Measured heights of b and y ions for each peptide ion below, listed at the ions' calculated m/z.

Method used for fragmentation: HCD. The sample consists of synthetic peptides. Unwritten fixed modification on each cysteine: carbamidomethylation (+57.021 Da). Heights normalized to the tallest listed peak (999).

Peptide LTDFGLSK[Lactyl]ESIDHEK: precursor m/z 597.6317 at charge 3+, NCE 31
147.1128	425	y(1)
207.1108	157	y(3)^2
215.1390	874	b(2)
264.6243	14	y(4)^2
276.1554	228	y(2)
330.1660	323	b(3)
364.6823	11	y(6)^2
413.2143	540	y(3)
429.2036	27	y(7)^2
467.7477	13	b(8)^2
477.2344	37	b(4)
528.2413	551	y(4)
529.2617	327	y(8)^2
532.2689	54	b(9)^2
534.2559	130	b(5)
572.7776	375	y(9)^2
575.7850	20	b(10)^2
629.3197	365	y(10)^2
641.3253	270	y(5)
657.8304	491	y(11)^2
728.3574	696	y(6)
731.3646	565	y(12)^2
758.3699	19	b(13)^2
788.8781	321	y(13)^2
839.4020	437	y(14)^2
857.4000	647	y(7)
1057.5160	549	y(8)
1144.5481	999	y(9)
1150.5626	8	b(10)
1257.6321	139	y(10)
1314.6536	221	y(11)
1378.6737	9	b(12)

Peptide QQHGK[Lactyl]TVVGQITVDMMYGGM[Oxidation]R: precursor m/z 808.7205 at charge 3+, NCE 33
175.1190	952	y(1)
376.6879	220	b(6)^2
394.1833	161	b(3)
426.2221	418	b(7)^2
436.1973	442	y(4)
451.2048	66	b(4)
475.7563	307	b(8)^2
504.2671	247	b(9)^2
568.2964	371	b(10)^2
599.2606	638	y(5)
624.8384	91	b(11)^2
651.3209	166	b(5)
675.3622	70	b(12)^2
730.3011	404	y(6)
752.3686	351	b(6)
851.4370	876	b(7)
861.3416	471	y(7)
950.5054	649	b(8)
976.3685	999	y(8)
1007.5269	377	b(9)
1075.4369	474	y(9)
1135.5854	593	b(10)
1176.4846	926	y(10)
1289.5687	214	y(11)
1474.6487	99	y(13)

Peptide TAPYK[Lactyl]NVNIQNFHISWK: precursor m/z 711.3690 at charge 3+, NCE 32
147.1128	804	y(1)
173.0921	999	b(2)
270.1448	233	b(3)
333.1921	324	y(2)
335.6872	92	y(5)^2
409.2214	105	y(6)^2
420.2242	865	y(3)
423.7214	36	b(7)^2
466.2429	96	y(7)^2
530.2722	173	y(8)^2
533.3082	457	y(4)
537.2849	3	b(9)^2
586.8142	96	y(9)^2
633.3243	48	b(5)
643.8356	52	y(10)^2
658.3357	48	b(11)^2
670.3671	484	y(5)
693.3699	164	y(11)^2
747.3672	68	b(6)
750.3913	137	y(12)^2
800.3994	124	b(13)^2
817.4355	297	y(6)
846.4356	31	b(7)
850.4493	239	y(13)^2
856.9414	29	b(14)^2
900.4574	39	b(15)^2
931.4785	539	y(7)
931.9810	153	y(14)^2
960.4785	25	b(8)
980.5074	238	y(15)^2
1059.5370	430	y(8)
1172.6211	186	y(9)
1201.6212	34	b(10)
1286.6641	341	y(10)
1315.6641	24	b(11)
1385.7324	111	y(11)
1499.7754	174	y(12)
1599.7914	4	b(13)
1699.8915	5	y(13)